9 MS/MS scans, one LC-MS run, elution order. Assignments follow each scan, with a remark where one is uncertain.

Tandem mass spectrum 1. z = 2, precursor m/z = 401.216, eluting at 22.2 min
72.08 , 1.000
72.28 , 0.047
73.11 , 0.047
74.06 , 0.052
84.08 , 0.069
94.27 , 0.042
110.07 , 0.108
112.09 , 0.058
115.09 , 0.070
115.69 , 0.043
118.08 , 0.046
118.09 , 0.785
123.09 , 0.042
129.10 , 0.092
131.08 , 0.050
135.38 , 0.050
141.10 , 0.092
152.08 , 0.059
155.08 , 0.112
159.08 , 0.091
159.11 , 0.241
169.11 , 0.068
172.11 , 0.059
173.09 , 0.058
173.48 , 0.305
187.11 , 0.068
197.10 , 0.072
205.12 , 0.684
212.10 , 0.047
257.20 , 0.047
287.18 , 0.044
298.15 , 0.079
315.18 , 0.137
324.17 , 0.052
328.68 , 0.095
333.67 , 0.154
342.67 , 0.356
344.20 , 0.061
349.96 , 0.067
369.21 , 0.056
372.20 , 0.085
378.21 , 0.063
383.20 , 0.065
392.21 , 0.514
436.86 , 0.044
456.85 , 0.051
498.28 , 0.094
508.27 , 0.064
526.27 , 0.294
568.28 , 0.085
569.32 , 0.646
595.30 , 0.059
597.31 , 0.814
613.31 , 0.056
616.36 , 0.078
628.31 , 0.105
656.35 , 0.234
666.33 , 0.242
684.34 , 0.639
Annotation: 118.09 -> y1 +V | 205.12 -> y2 +S | 159.08 -> b2 +GT | 315.18 -> b3 +R | 372.20 -> b4 +G | 526.27 -> b6 +PG | 597.31 -> b7 +A | 684.34 -> b8 +S | 342.67 -> b8++ | 187.11 -> y2-H2O | 298.15 -> b3-NH3 | 508.27 -> b6-H2O | 666.33 -> b8-H2O | 333.67 -> b8-H2O++ | 131.08 -> a2 | 287.18 -> a3 | 344.20 -> a4 | 498.28 -> a6 | 569.32 -> a7 | 656.35 -> a8 | 392.21 -> precursor-H2O++ | 155.08 -> int GP | 212.10 -> int GPG | 72.08 -> imm(V) | 74.06 -> imm(T) | 112.09 -> imm(R-NH3)
Interpretation: GTRGPGASV 95%
Share of listed intensity explained: 75% | Residues whose order the peaks leave open: G1-T2, P5-G6

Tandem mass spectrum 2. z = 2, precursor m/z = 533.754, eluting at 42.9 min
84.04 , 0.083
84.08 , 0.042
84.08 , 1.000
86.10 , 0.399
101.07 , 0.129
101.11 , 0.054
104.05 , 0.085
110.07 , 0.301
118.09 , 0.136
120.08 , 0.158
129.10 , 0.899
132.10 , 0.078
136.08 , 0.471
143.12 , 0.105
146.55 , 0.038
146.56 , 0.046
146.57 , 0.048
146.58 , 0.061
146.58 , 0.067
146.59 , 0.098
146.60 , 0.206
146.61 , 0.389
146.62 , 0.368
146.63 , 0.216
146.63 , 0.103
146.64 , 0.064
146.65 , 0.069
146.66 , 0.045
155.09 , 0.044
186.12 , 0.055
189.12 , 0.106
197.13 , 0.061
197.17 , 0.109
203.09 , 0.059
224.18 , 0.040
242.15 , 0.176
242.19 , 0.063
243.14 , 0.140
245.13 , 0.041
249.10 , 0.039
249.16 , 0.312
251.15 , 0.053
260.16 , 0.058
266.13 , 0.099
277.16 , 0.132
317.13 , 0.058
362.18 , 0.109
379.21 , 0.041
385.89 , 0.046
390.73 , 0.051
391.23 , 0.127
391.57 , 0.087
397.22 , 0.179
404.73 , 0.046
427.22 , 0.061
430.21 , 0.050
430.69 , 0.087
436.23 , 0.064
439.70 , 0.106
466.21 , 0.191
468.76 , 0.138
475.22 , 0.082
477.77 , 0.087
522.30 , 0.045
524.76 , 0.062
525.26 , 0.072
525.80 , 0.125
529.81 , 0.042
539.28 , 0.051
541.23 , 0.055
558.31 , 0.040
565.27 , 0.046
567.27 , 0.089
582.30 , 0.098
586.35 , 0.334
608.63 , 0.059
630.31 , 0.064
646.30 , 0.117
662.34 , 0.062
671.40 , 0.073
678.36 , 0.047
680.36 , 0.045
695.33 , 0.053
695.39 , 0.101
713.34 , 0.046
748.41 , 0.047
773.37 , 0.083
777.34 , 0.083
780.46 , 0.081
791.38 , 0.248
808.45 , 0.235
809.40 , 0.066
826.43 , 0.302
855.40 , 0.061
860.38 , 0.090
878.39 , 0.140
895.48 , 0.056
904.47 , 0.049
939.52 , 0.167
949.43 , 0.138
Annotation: -
Interpretation: no confident match

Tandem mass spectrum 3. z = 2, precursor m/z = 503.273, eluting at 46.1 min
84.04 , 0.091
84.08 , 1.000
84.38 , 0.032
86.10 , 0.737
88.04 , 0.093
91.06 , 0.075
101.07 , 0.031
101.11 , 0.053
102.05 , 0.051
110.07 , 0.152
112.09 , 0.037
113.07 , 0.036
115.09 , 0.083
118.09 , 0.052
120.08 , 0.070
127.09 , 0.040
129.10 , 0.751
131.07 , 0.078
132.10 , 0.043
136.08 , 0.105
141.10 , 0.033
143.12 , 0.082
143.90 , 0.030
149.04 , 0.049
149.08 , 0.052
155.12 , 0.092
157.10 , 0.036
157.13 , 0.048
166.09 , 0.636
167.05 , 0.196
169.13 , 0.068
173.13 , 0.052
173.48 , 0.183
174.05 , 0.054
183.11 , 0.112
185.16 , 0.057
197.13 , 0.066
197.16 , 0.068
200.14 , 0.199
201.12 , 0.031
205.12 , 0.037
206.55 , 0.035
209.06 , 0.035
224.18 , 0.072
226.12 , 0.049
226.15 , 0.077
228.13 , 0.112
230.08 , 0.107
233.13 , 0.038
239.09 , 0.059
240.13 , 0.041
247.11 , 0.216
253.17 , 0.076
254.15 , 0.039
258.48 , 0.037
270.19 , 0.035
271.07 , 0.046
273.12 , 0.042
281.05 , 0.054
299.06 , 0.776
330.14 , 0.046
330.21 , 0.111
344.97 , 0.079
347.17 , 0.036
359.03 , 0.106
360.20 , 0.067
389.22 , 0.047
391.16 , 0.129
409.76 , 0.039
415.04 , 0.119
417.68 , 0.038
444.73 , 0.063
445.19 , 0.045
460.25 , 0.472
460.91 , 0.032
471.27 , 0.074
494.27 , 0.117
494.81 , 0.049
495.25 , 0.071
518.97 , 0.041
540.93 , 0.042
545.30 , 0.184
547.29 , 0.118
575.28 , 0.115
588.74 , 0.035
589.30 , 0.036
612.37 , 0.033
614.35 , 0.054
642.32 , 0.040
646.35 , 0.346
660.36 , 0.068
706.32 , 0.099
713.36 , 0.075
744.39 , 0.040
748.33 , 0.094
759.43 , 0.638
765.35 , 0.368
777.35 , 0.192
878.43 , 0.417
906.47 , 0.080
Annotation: -
Interpretation: none found

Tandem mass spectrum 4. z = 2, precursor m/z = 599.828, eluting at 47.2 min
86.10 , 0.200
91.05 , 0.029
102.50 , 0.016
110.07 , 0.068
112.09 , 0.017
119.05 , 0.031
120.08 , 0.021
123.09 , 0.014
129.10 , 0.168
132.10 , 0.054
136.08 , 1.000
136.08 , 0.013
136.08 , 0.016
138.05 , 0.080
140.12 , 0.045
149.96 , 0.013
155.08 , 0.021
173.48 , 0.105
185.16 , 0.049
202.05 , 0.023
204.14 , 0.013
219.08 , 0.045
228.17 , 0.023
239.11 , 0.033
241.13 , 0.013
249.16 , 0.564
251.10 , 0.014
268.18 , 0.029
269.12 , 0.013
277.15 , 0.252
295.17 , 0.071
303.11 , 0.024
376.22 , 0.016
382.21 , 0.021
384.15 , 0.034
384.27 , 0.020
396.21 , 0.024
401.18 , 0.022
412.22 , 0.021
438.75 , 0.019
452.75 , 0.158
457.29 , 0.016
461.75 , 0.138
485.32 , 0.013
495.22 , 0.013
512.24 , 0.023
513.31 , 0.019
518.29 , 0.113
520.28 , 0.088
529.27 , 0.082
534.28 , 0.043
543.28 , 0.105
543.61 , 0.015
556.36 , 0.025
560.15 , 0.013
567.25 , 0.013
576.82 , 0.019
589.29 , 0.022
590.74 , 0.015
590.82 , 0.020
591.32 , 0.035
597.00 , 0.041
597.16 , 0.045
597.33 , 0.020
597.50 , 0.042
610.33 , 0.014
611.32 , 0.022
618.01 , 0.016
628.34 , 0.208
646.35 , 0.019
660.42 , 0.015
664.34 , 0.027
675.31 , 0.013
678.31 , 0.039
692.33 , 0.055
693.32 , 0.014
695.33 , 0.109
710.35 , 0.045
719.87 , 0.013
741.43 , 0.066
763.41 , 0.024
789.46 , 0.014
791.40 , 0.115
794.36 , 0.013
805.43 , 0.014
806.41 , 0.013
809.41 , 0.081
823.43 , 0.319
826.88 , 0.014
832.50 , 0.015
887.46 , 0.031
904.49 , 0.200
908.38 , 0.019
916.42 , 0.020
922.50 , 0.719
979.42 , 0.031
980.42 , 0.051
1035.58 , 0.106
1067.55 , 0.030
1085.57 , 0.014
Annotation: 132.10 -> y1 +L | 295.17 -> y2 +Y | 695.33 -> y5 +RED | 823.43 -> y6 +K | 412.22 -> y6++ | 922.50 -> y7 +V | 461.75 -> y7++ | 1035.58 -> y8 +L | 518.29 -> y8++ | 277.15 -> b2 +YL | 376.22 -> b3 +V | 660.42 -> b5 +KR | 789.46 -> b6 +E | 904.49 -> b7 +D | 452.75 -> b7++ | 1067.55 -> b8 +Y | 534.28 -> b8++ | 678.31 -> y5-NH3 | 806.41 -> y6-NH3 | 887.46 -> b7-NH3 | 249.16 -> a2 | 590.82 -> precursor-H2O++ | 591.32 -> precursor-NH3++ | 228.17 -> int VK | 384.27 -> int VKR | 401.18 -> int RED | 513.31 -> int VKRE | 529.27 -> int KRED | 86.10 -> imm(L/I) | 112.09 -> imm(R-NH3) | 136.08 -> imm(Y)
Interpretation: YLVKREDYL 99%
Share of listed intensity explained: 65% | Residues whose order the peaks leave open: none

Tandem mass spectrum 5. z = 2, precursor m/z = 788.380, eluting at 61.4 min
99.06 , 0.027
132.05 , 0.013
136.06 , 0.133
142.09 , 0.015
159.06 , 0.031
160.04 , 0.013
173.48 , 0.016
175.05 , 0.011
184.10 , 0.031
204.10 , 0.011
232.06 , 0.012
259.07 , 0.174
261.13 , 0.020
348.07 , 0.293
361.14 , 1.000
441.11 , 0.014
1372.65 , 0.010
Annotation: -
Interpretation: no peptide assigned

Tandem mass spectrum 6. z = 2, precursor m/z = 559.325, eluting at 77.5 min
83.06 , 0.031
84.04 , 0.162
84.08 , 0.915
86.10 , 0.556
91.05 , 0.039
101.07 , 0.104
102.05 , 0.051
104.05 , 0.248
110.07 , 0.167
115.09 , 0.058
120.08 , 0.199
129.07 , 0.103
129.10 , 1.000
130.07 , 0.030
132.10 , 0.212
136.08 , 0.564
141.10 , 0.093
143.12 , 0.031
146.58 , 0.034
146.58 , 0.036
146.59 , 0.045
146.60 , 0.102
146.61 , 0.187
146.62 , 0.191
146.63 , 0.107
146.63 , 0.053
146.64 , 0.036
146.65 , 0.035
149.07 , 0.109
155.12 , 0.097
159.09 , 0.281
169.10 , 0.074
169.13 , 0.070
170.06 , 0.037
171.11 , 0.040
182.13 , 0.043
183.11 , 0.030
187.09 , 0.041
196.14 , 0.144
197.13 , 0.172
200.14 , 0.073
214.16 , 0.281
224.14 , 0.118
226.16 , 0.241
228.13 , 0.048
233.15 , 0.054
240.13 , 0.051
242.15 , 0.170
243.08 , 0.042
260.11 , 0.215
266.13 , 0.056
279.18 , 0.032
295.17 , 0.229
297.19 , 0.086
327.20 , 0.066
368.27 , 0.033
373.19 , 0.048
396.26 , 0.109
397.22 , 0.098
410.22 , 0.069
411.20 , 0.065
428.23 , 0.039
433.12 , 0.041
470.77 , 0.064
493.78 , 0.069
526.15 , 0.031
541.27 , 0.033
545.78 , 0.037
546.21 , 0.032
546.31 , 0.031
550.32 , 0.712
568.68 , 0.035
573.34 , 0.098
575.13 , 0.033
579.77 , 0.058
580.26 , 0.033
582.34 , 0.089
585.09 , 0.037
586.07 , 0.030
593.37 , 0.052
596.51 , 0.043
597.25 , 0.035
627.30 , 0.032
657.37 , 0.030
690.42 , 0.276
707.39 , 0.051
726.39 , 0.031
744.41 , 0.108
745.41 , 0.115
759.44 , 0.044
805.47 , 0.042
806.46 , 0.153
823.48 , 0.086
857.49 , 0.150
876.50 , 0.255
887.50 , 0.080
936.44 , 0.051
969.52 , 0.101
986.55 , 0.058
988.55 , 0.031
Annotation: 132.10 -> y1 +L | 295.17 -> y2 +Y | 593.37 -> y5 +KAV | 690.42 -> y6 +P | 876.50 -> y7 +W | 242.15 -> b2 +QI | 428.23 -> b3 +W | 823.48 -> b7 | 986.55 -> b8 +Y | 493.78 -> b8++ | 224.14 -> b2-H2O | 410.22 -> b3-H2O | 411.20 -> b3-NH3 | 707.39 -> b6-NH3 | 805.47 -> b7-H2O | 806.46 -> b7-NH3 | 969.52 -> b8-NH3 | 101.07 -> a1 | 214.16 -> a2 | 550.32 -> precursor-H2O++ | 297.19 -> int PKA | 396.26 -> int PKAV | 84.04 -> imm(Q-NH3) | 84.08 -> imm(K-NH3) | 86.10 -> imm(L/I) | 136.08 -> imm(Y) | 159.09 -> imm(W)
Interpretation: QIWPKAVYL 85%
Share of listed intensity explained: 48% | Residues whose order the peaks leave open: Q1-I2, K5-V7
Another precursor seems to contribute: MQISFIHQL, 2+, precursor 558.80. Ions: 260.11 -> b2 | 373.19 -> b3 | 397.22 -> y3 | 657.37 -> y5 | 744.41 -> y6 | 857.49 -> y7

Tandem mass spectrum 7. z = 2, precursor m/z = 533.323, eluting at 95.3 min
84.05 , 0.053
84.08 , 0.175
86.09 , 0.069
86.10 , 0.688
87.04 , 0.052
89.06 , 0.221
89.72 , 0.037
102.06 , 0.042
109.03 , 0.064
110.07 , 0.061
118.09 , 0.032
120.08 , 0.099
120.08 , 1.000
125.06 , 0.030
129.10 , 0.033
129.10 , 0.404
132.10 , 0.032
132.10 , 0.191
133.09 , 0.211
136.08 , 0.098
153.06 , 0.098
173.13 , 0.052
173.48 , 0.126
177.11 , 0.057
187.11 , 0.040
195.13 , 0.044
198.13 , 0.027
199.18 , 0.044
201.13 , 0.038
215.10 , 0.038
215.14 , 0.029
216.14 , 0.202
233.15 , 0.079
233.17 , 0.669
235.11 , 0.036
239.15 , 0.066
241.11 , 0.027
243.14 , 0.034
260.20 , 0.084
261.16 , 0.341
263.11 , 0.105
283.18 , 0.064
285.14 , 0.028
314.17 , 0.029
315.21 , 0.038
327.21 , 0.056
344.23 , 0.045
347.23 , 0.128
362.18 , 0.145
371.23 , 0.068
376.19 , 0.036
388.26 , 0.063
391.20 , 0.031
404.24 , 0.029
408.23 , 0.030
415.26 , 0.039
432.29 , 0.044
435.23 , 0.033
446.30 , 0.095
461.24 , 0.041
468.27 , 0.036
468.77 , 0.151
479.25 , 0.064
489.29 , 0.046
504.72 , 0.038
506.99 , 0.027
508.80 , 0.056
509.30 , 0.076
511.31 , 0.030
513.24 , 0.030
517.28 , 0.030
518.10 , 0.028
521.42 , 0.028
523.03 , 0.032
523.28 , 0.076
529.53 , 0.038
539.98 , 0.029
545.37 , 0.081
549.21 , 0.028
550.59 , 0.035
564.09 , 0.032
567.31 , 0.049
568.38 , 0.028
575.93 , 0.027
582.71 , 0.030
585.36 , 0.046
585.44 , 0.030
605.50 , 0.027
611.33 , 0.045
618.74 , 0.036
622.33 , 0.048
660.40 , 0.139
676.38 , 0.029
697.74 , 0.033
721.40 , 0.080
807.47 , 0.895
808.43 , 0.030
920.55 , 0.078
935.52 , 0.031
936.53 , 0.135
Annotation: -
Interpretation: unassigned

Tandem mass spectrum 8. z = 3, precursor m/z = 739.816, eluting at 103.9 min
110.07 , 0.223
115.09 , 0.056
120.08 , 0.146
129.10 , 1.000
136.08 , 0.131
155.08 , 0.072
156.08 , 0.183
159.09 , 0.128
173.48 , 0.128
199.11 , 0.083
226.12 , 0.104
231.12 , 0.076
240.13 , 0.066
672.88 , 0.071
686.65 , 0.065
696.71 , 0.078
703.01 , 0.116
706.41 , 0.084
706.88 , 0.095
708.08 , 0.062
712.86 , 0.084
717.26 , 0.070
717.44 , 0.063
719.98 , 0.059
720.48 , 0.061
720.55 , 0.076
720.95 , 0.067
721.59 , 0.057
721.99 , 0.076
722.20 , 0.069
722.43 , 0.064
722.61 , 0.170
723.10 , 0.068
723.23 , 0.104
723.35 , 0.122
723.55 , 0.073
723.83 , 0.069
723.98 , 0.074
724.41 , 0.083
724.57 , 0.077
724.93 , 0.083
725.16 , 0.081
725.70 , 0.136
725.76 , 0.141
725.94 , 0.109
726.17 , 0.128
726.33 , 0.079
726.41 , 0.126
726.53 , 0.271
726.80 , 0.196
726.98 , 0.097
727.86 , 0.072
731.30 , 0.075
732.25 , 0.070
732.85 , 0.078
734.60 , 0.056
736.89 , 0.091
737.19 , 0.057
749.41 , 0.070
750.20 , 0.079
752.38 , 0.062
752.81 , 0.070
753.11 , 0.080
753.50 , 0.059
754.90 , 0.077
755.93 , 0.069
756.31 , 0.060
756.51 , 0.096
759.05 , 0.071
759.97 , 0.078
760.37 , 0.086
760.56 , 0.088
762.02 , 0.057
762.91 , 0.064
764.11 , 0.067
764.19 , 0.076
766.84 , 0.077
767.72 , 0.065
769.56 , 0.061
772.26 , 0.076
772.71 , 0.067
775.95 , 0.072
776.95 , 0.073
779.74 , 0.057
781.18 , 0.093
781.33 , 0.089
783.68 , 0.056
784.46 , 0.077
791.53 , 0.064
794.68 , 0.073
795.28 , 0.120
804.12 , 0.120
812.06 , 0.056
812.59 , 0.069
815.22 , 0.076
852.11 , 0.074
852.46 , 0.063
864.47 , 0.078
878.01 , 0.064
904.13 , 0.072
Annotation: -
Interpretation: unassigned

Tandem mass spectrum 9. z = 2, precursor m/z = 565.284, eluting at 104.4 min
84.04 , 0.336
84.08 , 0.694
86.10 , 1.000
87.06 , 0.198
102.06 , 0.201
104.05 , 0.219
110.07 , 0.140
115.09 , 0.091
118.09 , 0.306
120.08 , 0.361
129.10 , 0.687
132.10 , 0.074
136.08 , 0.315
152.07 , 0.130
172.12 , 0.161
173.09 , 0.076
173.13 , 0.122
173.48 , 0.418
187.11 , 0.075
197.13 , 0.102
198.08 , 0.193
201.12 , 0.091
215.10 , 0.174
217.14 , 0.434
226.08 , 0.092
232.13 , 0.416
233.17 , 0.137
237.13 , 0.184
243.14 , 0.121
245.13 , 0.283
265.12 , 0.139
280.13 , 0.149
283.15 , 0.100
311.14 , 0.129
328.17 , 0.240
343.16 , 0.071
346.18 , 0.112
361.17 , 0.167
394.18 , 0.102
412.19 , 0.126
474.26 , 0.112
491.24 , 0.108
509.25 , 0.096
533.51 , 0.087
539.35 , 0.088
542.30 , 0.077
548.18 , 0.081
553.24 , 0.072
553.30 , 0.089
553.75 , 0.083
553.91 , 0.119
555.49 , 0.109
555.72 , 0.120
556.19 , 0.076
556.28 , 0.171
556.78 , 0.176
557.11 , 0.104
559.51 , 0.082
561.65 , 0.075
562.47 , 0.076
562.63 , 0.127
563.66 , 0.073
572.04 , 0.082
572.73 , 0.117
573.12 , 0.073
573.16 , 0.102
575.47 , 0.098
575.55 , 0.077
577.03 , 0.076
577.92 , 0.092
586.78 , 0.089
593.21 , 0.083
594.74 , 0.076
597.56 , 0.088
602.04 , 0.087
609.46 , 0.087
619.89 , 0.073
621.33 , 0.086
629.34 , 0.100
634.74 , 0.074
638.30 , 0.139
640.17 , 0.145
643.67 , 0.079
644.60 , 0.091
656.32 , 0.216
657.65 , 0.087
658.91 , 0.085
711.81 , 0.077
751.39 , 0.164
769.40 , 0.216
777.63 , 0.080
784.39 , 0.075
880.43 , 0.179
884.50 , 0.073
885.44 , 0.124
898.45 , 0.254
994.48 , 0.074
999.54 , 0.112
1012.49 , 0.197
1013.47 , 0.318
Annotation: 118.09 -> y1 +V | 232.13 -> y2 +N | 361.17 -> y3 +E | 474.26 -> y4 +I | 885.44 -> y8 | 245.13 -> b2 +MI | 656.32 -> b6 | 769.40 -> b7 +I | 898.45 -> b8 +E | 1012.49 -> b9 +N | 215.10 -> y2-NH3 | 343.16 -> y3-H2O | 638.30 -> b6-H2O | 751.39 -> b7-H2O | 880.43 -> b8-H2O | 994.48 -> b9-H2O | 217.14 -> a2 | 556.28 -> precursor-H2O++ | 556.78 -> precursor-NH3++ | 412.19 -> int PAEN | 84.04 -> imm(E-H2O) | 86.10 -> imm(L/I) | 87.06 -> imm(N) | 102.06 -> imm(E) | 104.05 -> imm(M)
Interpretation: MIPAENIENV 85%
Share of listed intensity explained: 38% | Residues whose order the peaks leave open: M1-I2, P3-N6

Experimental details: This sample is of Homo sapiens origin. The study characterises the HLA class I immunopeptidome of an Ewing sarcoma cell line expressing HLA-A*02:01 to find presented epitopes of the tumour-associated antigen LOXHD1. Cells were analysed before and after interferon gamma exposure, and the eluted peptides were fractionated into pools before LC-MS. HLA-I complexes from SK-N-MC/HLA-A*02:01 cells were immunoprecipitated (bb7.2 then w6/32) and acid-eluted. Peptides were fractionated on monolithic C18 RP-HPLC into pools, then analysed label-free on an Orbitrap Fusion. Experimental condition: run type: fraction series; strain: SK-N-MC expressing HLA-A*02:01; material: cells; health: Ewing sarcoma; treatment: interferon gamma; dose: 100 IU/mL; time: 24 h; extract: HLA class I peptides (bb7.2 immunoprecipitation); fraction: 8. No protease was added before measurement. Instrument: Orbitrap Fusion (fragmentation by HCD).